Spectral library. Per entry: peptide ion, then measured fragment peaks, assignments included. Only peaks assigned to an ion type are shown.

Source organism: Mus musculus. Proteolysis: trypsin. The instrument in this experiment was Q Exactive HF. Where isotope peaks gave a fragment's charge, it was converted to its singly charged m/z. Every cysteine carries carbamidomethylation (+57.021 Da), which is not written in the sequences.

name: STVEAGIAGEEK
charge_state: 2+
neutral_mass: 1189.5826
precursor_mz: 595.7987
      m/z       int assignment
=============================
  129.102        47     y1-18
  130.086        20     y1-17
  147.113        30        y1
  161.092        85        a2
  189.087        92        b2
  270.144       100     b3-18
  330.166        26   int TVE
  462.220        27        y4
  703.361        42        y7
  774.400        73        y8
  903.442        50        y9
END
Estimated confidence: confident

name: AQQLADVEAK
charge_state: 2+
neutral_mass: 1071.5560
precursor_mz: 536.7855
      m/z       int assignment
=============================
  101.072        27 immonium Q
  129.103        23     y1-18
  147.113        17        y1
  183.077        68     b2-17
  200.104       100        b2
  218.151        43        y2
  311.136        13     b3-17
  328.163        32        b3
  329.183        17     y3-18
  347.194        22        y3
  415.184         9  int ADVE
  446.263        40        y4
  561.290        29        y5
  632.327        83        y6
  745.412        70        y7
  855.461        40     y8-18
  856.444        52     y8-17
  873.471        52        y8
  983.520        20     y9-18
  984.503        18     y9-17
END
Estimated confidence: confident

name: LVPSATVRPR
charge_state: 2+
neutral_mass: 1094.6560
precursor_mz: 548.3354
      m/z       int assignment
=============================
  158.092         1     y1-17
  173.129         1 int TV-28
  175.119         7        y1
  185.092         3    int PS
  185.165        29        a2
  201.123         3    int TV
  213.160         6        b2
  272.172         3        y2
  284.160         3   int VPS
  433.253         1   y8-18^2
  628.389         2        y5
  786.457         2        y7
  866.484         8     y8-17
  883.510       100        y8
  982.579         4        y9
 1095.664        28    parent
END
Estimated confidence: confident

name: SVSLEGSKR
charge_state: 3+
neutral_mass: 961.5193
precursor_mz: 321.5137
      m/z       int assignment
=============================
  102.056         6 immonium E
  159.113       100        a2
  169.098         6     b2-18
  175.120        22        y1
  187.108         9        b2
  303.215         5        y2
  345.202         9      y6^2
  447.269        37        y4
  558.302        30     y5-18
  576.313        93        y5
  776.428        19        y7
END
Estimated confidence: confident

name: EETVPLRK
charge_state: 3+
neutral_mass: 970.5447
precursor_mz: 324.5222
      m/z       int assignment
=============================
  102.056         3        a1
  129.103        15     y1-18
  130.087         4     y1-17
  147.113         7        y1
  231.098         3        a2
  241.082         6     b2-18
  303.215         3        y2
  306.714         3      y5^2
  416.299        12        y3
  513.352       100        y4
END
Estimated confidence: confident